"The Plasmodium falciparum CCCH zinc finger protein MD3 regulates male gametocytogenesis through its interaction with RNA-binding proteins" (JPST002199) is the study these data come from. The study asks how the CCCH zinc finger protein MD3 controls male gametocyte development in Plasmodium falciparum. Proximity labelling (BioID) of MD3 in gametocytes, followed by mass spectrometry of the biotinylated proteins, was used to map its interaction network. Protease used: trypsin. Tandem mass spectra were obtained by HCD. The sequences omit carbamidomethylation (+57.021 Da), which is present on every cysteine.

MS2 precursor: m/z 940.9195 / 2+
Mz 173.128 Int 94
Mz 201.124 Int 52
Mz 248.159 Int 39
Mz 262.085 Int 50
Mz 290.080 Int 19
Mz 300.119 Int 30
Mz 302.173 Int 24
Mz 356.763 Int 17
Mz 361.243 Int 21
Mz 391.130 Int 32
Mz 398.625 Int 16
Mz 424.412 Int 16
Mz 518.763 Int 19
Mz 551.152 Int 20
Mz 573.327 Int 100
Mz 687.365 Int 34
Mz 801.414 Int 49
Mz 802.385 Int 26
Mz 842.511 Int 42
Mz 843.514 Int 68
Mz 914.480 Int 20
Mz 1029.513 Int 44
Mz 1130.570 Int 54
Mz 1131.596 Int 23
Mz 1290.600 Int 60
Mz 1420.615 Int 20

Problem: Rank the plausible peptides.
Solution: {"SITCECTDINNPDLTK": "very strong"}

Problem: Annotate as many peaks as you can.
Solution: 173.128 a2; 201.124 b2; 248.159 y2; 262.085 internal TC; 290.080 internal CE; 302.173 b3; 361.243 y3; 391.130 internal TCE; 573.327 y5; 687.365 y6; 801.414 y7; 914.480 y8; 1029.513 y9; 1130.570 y10; 1290.600 y11

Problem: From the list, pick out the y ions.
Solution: y2, y3, y5, y6, y7, y8, y9, y10 and y11.